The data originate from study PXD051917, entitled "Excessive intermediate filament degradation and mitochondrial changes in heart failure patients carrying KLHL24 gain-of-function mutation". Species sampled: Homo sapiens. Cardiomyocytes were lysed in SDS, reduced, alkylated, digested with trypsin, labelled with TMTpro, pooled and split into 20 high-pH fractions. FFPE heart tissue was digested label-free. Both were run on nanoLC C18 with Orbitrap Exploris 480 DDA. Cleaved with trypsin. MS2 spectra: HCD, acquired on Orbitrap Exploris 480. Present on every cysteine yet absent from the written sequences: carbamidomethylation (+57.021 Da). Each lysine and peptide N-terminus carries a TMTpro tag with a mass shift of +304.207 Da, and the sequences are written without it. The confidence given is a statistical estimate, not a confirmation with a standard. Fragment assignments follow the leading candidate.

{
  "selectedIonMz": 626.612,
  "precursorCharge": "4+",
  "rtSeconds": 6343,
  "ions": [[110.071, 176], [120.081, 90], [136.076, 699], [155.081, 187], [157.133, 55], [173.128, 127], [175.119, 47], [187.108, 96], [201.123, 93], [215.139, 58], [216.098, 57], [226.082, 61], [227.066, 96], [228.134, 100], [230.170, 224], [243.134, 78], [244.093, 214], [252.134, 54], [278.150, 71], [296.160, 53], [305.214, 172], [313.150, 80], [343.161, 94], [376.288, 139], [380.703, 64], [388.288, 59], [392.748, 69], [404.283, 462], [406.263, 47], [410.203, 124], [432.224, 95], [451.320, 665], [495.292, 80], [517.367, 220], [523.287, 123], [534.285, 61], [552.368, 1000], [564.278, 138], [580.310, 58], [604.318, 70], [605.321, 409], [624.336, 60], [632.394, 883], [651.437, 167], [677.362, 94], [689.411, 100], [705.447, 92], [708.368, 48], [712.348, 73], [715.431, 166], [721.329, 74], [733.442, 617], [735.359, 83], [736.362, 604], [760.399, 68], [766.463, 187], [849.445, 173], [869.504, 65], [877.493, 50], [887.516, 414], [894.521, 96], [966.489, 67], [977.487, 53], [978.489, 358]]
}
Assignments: y(1) +K (451.320), y(2) +T (552.368), y(3) +V (651.437), y(4) +D (766.463), y(5) +Q (894.521), b(1) +V (404.283), b(2) +L (517.367), b(3) +D (632.394), b(4) +T (733.442), b(6) +PG (887.516), y(5)-NH3 (877.493), b(4)-H2O (715.431), b(6)-H2O (869.504), a(1) (376.288), a(4) (705.447), int(PG) (155.081), int(TV-CO) (173.128), int(TV) (201.123), int(IT) (215.139), int(TN) (216.098), int(NI) (228.134), int(QD) (244.093), int(PGP) (252.134), int(PPT-H2O) (278.150), int(PPT) (296.160), int(PTN) (313.150), int(VQD) (343.161), int(PPTN) (410.203), int(PPTNI) (523.287), int(PGPPTN) (564.278), int(PPTNIT) (624.336), intact tag (305.214)
What it could be:
  VLDTPGPPTNITVQDVTK (prob. 99%)
Modifications: only the fixed ones; Calculated mass: 2502.4190 Da; Share of listed intensity explained: 61%; Bond coverage: 10 of 17; Protein's organism: Homo sapiens; Residues the ladder does not order: P5-G6, P7-V13